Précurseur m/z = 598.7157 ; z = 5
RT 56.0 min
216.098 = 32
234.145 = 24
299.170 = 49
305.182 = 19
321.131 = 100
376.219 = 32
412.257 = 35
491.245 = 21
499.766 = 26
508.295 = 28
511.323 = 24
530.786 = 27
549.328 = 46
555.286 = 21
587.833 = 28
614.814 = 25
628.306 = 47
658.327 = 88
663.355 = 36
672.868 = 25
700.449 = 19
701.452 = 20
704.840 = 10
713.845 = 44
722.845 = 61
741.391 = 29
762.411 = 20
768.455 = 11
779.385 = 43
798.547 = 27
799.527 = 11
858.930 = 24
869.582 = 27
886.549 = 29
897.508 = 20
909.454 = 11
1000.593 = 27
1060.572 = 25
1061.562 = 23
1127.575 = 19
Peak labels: 234.145 -> y_2 | 305.182 -> y_3 | 376.219 -> y_4 | 491.245 -> y_5 | 628.306 -> y_6 | 741.391 -> y_7 | 499.766 -> y_9^2 | 1127.575 -> y_10 | 614.814 -> y_11^2 | 658.327 -> y_12^2 | 722.845 -> y_13^2 | 779.385 -> y_14^2 | 299.170 -> b_2 | 412.257 -> b_3 | 511.323 -> b_4 | 768.455 -> b_6 | 897.508 -> b_7 | 1060.572 -> b_8 | 530.786 -> b_8^2 | 555.286 -> y_10-H2O^2 | 713.845 -> y_13-H2O^2 | 672.868 -> b_11-NH3^2
Candidate: [+57.0215]-LQLVKEEYITSALESTEEKLHDAASK
ID confidence: 75%
Alternatives: n/a

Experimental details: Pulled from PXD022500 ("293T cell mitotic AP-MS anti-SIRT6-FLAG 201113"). The sample material stems from Homo sapiens. Sample conditions: strain: HEK293T; material: cells; treatment: paclitaxel (mitotic arrest); time: mitosis; medium: DMEM with 10% fetal bovine serum; extract: anti-FLAG immunoprecipitation, in-gel digest. The proteins underwent trypsin digestion. Run on Q Exactive HF, fragmented with HCD.